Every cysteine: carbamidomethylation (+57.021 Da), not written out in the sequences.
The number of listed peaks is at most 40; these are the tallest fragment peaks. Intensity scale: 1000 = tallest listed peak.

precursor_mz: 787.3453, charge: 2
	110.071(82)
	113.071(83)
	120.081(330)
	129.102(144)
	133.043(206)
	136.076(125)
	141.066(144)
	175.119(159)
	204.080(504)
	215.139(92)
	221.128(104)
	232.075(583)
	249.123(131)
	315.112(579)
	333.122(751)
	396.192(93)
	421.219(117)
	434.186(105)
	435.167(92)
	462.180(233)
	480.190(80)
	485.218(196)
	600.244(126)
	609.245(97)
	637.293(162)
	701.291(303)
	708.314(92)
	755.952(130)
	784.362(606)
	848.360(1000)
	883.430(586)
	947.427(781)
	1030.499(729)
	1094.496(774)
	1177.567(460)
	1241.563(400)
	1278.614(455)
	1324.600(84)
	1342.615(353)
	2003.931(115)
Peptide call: CATFFVFTDYM(+15.99)R
Certainty: very strong, 99%
Could also be: n/a
Modifications: oxidation on M11 | Share of listed intensity explained: 92% | Precursor neutral mass: 1572.676 Da | Order taken from the database: C1-A2, Y10-M11
Peaks accounted for: 848.360 y6; 947.427 y7; 1094.496 y8; 333.122 b3; 1030.499 y8-64; 784.362 y6-64; 883.430 y7-64; 232.075 b2; 315.112 b3-18; 204.080 a2; 1177.567 y9-64; 1278.614 y10-64; 1241.563 y9; 1342.615 y10; 120.081 imm F; 701.291 y5; 462.180 b4-18; 133.043 a1; 485.218 y3; 637.293 y5-64; 175.119 y1; 249.123 int. TF; 600.244 y4; 136.076 imm Y; 421.219 y3-64; 221.128 int. TF-28; 609.245 b5-18; 396.192 int. TFF; 708.314 b6-18; 1324.600 y10-18; 480.190 b4

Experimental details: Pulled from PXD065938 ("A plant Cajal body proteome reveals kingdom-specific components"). Sample organism: Nicotiana benthamiana. Sample details: material: leaf nuclear fractions and isolated Cajal bodies; extract: fluorescence-activated sorted nuclei and particles, crosslink reversed; method: label-free, Orbitrap Exploris 480, top20 HCD; pooled peak list. Digestion was done with trypsin. Peaks come from MaxQuant's processed lists, in which most multiply charged fragments are given as 1+.